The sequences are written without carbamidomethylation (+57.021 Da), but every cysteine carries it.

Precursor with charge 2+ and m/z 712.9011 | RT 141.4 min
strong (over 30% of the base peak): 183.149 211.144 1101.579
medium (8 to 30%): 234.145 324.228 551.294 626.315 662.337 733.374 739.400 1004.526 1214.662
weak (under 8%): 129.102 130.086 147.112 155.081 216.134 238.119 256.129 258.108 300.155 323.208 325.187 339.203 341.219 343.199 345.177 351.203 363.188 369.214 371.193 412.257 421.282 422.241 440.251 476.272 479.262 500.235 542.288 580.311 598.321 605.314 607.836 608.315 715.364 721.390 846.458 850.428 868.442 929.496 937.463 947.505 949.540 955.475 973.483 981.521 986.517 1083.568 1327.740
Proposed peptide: PLLPGTIAGEIESK
Probability correct: 0.99
PTMs: none | Elemental formula: C64H109N15O21 | Calculated monoisotopic mass: 1423.7922 Da | Precursor mass error: -3.2 ppm | Share of listed intensity explained: 87% | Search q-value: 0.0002 | Organism: Homo sapiens | Observed mass: 1423.788 Da | Specificity: one end was not made by the enzyme
Matched peaks:
m/z 211.144: b2+
m/z 1101.579: y11+
m/z 183.149: a2+
m/z 324.228: b3+
m/z 733.374: y7+
m/z 662.337: y6+
m/z 1004.526: y10+
m/z 551.294: y11++
m/z 1214.662: y12+
m/z 234.145: y2+
m/z 846.458: y8+
m/z 1083.568: y11-H2O+
m/z 256.129: internal PGT
m/z 607.836: y12++
m/z 476.272: y4+
m/z 369.214: internal LPGT
m/z 947.505: y9+
m/z 440.251: internal PGTIA
m/z 542.288: y11-H2O++
m/z 363.188: y3+
m/z 238.119: internal PGT-H2O
m/z 345.177: y3-H2O+
m/z 371.193: internal IAGE
m/z 155.081: internal PG
m/z 605.314: y5+
m/z 147.112: y1+
m/z 129.102: y1-H2O+
m/z 1327.740: y13+
m/z 421.282: b4+
m/z 258.108: internal AGE
m/z 986.517: y10-H2O+
m/z 216.134: y2-H2O+
m/z 343.199: internal GTIA
m/z 929.496: y9-H2O+
m/z 300.155: internal GEI
m/z 949.540: b10+
m/z 130.086: y1-NH3+
m/z 715.364: y7-H2O+

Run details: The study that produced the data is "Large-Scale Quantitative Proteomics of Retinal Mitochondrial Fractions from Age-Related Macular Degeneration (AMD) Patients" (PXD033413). The sample analysed here came from Homo sapiens. Experimental condition: material: retinal pigment epithelium, organelle-enriched fraction; clinical group: no AMD (Minnesota Grading System stage 1). Protease: trypsin. Run on Orbitrap Fusion Lumos.